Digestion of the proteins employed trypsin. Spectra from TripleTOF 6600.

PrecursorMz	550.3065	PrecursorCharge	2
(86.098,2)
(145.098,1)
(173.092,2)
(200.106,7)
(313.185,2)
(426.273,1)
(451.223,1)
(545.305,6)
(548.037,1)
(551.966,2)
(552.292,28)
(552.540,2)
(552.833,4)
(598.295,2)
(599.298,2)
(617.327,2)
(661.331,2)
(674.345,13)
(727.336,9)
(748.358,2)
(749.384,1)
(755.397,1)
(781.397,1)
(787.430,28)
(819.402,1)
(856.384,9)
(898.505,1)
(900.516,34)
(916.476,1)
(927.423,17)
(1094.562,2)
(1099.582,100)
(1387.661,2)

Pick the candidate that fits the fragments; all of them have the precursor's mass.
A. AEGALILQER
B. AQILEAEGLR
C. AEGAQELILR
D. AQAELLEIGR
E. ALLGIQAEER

B. Per candidate, the matched b and y ions number 1 for A, 8 for B, 0 for C, 3 for D and 0 for E.

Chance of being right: 99%
Peaks accounted for:
- 86.098: L/I immonium
- 200.106: b2
- 313.185: b3
- 426.273: b4
- 545.305: y5
- 674.345: y6
- 755.397: b7
- 787.430: y7
- 900.516: y8